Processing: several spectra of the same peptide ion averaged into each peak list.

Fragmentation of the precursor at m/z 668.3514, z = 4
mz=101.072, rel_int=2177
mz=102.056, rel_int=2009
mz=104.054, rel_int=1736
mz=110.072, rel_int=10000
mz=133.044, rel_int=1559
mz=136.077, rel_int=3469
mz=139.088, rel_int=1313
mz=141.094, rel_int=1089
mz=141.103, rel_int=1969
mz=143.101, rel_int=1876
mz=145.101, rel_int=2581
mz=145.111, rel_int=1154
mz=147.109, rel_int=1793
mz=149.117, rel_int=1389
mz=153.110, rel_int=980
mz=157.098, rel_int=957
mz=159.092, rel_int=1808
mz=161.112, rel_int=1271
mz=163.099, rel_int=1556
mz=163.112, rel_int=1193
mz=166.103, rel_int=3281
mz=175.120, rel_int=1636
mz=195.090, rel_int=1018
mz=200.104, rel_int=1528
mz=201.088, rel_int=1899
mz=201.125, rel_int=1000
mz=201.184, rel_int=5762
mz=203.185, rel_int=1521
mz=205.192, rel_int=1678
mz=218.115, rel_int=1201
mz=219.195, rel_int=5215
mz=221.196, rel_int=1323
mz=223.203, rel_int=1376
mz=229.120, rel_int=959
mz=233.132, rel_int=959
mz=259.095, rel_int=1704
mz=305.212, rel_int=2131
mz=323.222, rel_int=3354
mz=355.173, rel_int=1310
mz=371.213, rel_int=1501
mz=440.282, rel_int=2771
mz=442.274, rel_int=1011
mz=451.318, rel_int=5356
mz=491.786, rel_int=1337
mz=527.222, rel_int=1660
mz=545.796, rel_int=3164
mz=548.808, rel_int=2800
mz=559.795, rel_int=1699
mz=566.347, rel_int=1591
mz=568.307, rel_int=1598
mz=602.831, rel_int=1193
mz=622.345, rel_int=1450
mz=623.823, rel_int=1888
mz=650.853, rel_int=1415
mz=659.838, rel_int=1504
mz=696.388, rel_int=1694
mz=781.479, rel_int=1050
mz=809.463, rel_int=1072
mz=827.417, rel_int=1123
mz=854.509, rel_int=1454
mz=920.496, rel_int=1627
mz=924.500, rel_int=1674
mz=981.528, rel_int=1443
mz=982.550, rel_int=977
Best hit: [iTRAQ8plex]-HLDAIQNFGAMDILC[Carbamidomethyl]TDK[iTRAQ8plex]
ID confidence: 99%
Mods: an iTRAQ 8-plex tag on the N-terminus, carbamidomethylation on C15 and an iTRAQ 8-plex tag on K18; Elemental formula: C102[13C]14H188N30[15N]2O35S2; Monoisotopic mass: 2669.3767 Da; Intensity explained: 30%; Protein match: Magnesium-transporting ATPase, P-type 1 (mgtA, P0ABB8); Position in protein: 357-374; Stretches of unproven order: L2-A4, A10-L14, C15-T16
Annotated peaks: 101.072 (imm Q) | 104.054 (imm M) | 110.072 (imm H) | 133.044 (imm C(cam)) | 305.212 (intact tag) | 371.213 (b4++) | 442.274 (b1) | 451.318 (y1) | 491.786 (b6++) | 548.808 (b7++) | 566.347 (y2) | 622.345 (b8++) | 650.853 (b9++) | 827.417 (y4) | 854.509 (b5) | 982.550 (b6)

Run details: The sample was obtained from Escherichia coli. Fragmentation type: HCD.